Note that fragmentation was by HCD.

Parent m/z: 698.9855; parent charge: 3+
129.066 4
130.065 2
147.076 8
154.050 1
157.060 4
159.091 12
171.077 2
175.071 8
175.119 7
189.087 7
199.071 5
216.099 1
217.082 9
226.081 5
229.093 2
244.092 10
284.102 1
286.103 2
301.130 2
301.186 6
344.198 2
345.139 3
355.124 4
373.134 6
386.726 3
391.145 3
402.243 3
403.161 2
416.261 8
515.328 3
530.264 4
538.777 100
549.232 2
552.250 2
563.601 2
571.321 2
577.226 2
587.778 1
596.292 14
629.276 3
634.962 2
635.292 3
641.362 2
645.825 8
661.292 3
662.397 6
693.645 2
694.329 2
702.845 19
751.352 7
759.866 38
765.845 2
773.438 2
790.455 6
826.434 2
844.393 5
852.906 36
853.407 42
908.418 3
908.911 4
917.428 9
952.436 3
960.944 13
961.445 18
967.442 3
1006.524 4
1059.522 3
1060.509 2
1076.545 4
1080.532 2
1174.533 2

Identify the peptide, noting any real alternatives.
SSSEWNNVDPYERDQLR, firm

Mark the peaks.
147.08 is a2+ | 157.06 is b2-H2O+ | 159.09 is immonium W | 175.07 is b2+ | 175.12 is y1+ | 189.09 is SE-CO internal | 199.07 is SE-H2O internal | 217.08 is SE internal | 229.09 is NN internal | 244.09 is b3-H2O+ | 301.13 is WN internal | 344.20 is y5++ | 373.13 is b4-H2O+ | 391.15 is b4+ | 403.16 is SEW internal | 416.26 is y3+ | 530.26 is y8-NH3++ | 538.78 is y8++ | 549.23 is a5+ | 577.23 is b5+ | 587.78 is y9-NH3++ | 596.29 is y9++ | 645.83 is y10++ | 661.29 is PYERD internal | 694.33 is y11-NH3++ | 702.85 is y11++ | 751.35 is y12-NH3++ | 759.87 is y12++ | 844.39 is y13-NH3++ | 852.91 is y13++ | 853.41 is y13++ iso1 | 908.42 is y14-H2O++ | 908.91 is y14-NH3++ | 917.43 is y14++ | 952.44 is y15-NH3++ | 960.94 is y15++ | 961.45 is y15++ iso1 | 1059.52 is y8-NH3+ | 1076.55 is y8+